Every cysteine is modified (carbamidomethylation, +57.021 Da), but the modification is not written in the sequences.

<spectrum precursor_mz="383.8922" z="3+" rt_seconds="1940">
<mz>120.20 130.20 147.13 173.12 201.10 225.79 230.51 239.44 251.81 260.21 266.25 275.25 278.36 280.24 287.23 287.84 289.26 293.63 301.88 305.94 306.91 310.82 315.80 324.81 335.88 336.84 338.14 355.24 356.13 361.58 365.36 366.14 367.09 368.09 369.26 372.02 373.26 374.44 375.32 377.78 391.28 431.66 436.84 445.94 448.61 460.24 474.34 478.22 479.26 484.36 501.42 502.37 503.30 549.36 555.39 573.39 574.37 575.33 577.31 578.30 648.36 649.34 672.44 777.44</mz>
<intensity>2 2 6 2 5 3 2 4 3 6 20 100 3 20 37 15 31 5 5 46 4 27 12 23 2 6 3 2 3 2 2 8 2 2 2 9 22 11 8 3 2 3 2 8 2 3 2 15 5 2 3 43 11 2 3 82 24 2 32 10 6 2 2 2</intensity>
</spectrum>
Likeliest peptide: FRSSVAEILK (0.99)
Monoisotopic mass: 1148.6554 Da
Precursor mass error: -0.5 ppm
Intensity explained: 56%
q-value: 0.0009
Labelled peaks: y(1)+ at 147.13 | y(2)+ at 260.21 | b(5)-H2O++ at 280.24 | y(5)++ at 287.23 | b(5)++ at 289.26 | b(6)-H2O++ at 315.80 | b(6)++ at 324.81 | y(6)++ at 336.84 | y(3)+ at 373.26 | b(8)++ at 445.94 | b(4)-H2O+ at 460.24 | b(4)+ at 478.22 | b(4)+ 13C at 479.26 | y(4)+ at 502.37 | y(4)+ 13C at 503.30 | y(5)-H2O+ at 555.39 | y(5)+ at 573.39 | y(5)+ 13C at 574.37 | b(5)+ at 577.31 | b(5)+ 13C at 578.30 | b(6)+ at 648.36 | b(6)+ 13C at 649.34 | y(6)+ at 672.44 | b(7)+ at 777.44

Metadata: Synthetic tryptic peptides representing human proteins were made in pools of about 1,000 peptides and measured by LC-MS/MS. Runs differ by peptide pool and by fragmentation method (HCD, CID, ETD, EThCD), to build a spectral library for deep-learning spectrum prediction. The fragmentation method was CID, and the measurements were made on Orbitrap Fusion ETD. Fragment masses are of low resolution, good to about 0.5 m/z. Source: synthetic peptides.